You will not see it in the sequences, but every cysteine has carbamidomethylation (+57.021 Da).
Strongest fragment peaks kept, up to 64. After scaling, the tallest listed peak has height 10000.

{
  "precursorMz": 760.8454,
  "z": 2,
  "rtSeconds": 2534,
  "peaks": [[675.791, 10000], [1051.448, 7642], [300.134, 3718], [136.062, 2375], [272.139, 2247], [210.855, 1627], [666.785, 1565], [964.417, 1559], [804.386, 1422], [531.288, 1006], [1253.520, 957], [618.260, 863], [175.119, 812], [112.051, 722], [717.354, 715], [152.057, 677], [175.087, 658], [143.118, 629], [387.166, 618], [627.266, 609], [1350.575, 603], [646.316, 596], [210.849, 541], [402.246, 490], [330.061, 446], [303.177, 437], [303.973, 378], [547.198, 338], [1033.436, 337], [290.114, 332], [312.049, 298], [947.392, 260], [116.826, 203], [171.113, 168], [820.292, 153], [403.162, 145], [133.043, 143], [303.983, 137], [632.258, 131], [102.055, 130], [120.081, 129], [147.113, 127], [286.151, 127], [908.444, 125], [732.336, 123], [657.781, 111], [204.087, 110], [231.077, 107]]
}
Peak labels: 175.12 = y1, 303.18 = y2, 402.25 = y3, 531.29 = y4, 646.32 = y5, 717.35 = y6, 804.39 = y7, 964.42 = y8, 1051.45 = y9, 1253.52 = y10, 627.27 = y10 2+, 1350.58 = y11, 675.79 = y11 2+, 732.34 = y12 2+, 171.11 = b2, 286.15 = y2-NH3, 947.39 = y8-NH3, 1033.44 = y9-H2O, 618.26 = y10-H2O 2+, 666.79 = y11-H2O 2+, 143.12 = a2, 272.14 = internal-PW(ox)-CO, 290.11 = internal-W(ox)S, 300.13 = internal-PW(ox), 387.17 = internal-PW(ox)S, 547.20 = internal-PW(ox)SC, 102.06 = E immonium, 133.04 = C(cam) immonium
Shortlist: {"GLPW(ox)SCSADEVQR": "90%"}
Molecular formula: C63H97N19O23S | Share of listed intensity explained: 81% | Bonds covered: 12 of 12 | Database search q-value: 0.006 | Protein match: Heterogeneous nuclear ribonucleoprotein H (Hnrnph1, O35737) | Precursor neutral mass: 1519.676 Da

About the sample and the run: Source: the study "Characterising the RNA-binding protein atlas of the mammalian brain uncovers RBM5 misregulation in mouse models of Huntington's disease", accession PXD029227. Organism: Mus musculus. Recorded for this sample: material: brain hemisphere dissociated cells; genotype: wild type (R6/2 littermate); treatment: UV cross-linked (254 nm); extract: oligo(dT) pull-down of RNA-bound peptides; method: Q Exactive HF, C18 nanoLC, DDA. Protease used: trypsin. Dissociation method: HCD.